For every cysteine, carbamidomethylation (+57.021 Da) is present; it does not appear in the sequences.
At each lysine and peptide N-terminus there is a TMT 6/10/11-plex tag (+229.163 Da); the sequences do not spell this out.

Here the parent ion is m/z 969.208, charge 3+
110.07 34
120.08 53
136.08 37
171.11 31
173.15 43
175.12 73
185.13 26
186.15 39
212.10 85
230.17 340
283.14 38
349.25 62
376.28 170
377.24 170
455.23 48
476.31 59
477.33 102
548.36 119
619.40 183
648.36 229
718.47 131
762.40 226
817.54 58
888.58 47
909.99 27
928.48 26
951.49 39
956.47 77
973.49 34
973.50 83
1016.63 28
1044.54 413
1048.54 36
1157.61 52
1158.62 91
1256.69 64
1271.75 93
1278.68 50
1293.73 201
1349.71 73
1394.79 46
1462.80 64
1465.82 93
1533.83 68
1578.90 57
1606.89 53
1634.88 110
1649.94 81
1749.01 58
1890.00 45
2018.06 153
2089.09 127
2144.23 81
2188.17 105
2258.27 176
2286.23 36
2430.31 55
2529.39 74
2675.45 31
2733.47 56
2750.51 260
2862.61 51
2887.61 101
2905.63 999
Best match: unidentified
Precursor neutral mass: 2904.602 Da

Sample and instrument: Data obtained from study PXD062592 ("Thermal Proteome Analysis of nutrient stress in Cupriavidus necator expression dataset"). Biological source: Cupriavidus necator H16. Recorded for this sample: strain: H16; material: cells. Proteins were subjected to digestion with trypsin. Analysis was carried out on Q Exactive. Peaks come from MaxQuant's processed lists, in which most multiply charged fragments are given as 1+.